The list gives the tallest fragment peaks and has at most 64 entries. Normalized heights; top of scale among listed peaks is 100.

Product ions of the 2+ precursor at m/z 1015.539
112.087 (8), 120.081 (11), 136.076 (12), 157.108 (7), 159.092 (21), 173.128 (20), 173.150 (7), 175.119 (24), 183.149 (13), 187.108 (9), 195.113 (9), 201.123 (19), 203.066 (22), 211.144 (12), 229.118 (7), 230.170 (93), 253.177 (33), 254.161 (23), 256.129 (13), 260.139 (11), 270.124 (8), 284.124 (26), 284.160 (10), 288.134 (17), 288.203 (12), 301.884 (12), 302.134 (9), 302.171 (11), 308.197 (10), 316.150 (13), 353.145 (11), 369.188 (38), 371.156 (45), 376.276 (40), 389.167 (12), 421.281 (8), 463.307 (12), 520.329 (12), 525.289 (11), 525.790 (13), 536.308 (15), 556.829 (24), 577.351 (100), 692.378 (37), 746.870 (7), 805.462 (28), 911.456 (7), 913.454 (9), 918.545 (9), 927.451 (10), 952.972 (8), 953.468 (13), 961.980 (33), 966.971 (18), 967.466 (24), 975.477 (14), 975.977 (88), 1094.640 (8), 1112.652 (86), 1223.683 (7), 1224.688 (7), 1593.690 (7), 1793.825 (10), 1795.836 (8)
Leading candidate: DSVSITWEPPLLDGGSK(+229.16)
How sure: confident
Also possible: n/a
Modifications: a TMT 6/10/11-plex tag on K17; Molecular formula: C88[13C]4H145N20[15N]O30; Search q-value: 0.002; Neutral mass: 2029.063 Da; Order not fixed by the main ion series: D1-S2, I5-E8
Fragment ions:
159.092 → immonium W
203.066 → b2
230.170 → whole tag
284.124 → b3-H2O
284.160 → internal SIT-H2O
302.134 → b3
302.171 → internal SIT
308.197 → internal PPL
371.156 → b4-H2O
376.276 → y1
389.167 → b4
421.281 → internal PPLL
463.307 → y2
520.329 → y3
536.308 → internal PPLLD
556.829 → y9++
577.351 → y4
692.378 → y5
805.462 → y6
918.545 → y7
1094.640 → y9-H2O
1112.652 → y9
1223.683 → y10-H2O
1224.688 → y10-H2O isotope

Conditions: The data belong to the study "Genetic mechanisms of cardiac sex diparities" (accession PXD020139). The sample was prepared from Mus musculus. The sample: material: heart; mixed conditions: sexes and strains or genotypes in one TMT set; fraction: 3. The protein sample was treated with trypsin for digestion. MS instrument: Q Exactive HF | fragmentation: HCD.